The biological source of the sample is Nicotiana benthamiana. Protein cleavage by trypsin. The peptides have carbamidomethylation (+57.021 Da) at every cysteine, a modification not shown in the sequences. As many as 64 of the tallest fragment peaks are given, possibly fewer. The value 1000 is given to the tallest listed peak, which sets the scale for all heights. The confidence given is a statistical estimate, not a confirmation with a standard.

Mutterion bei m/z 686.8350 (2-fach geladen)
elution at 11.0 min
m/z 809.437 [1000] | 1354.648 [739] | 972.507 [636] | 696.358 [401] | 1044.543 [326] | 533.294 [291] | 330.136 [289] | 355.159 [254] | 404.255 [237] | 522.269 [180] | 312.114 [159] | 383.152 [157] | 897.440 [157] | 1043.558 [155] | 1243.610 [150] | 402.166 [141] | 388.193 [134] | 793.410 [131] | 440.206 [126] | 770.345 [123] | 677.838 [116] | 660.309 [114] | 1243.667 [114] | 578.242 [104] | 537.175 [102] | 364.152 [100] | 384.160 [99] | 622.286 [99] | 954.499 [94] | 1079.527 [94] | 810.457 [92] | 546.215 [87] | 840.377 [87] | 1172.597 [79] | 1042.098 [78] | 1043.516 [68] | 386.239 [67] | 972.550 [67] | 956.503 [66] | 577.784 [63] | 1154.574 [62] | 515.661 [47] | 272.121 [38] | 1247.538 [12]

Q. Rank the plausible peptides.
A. EAEAYLYEKEK, 0.99

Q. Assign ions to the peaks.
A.
809.437  y6
972.507  y7
696.358  y5
533.294  y4
330.136  b3
404.255  y3
522.269  y8²⁺
312.114  b3-H2O
383.152  b4-H2O
1043.558  y8
1243.610  y10
677.838  parent-H2O²⁺
364.152  int. EAY
954.499  y7-H2O
546.215  b5-H2O
840.377  b7
1172.597  y9
386.239  y3-H2O
577.784  y9-H2O²⁺
1154.574  y9-H2O

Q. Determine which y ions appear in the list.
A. y3, y4, y5, y6, y7, y8, y9 and y10.

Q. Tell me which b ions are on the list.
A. b3 and b7.

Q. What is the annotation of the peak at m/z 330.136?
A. For m/z 330.136, the assignment is b3: the first 3 residues (EAE), charge 1+.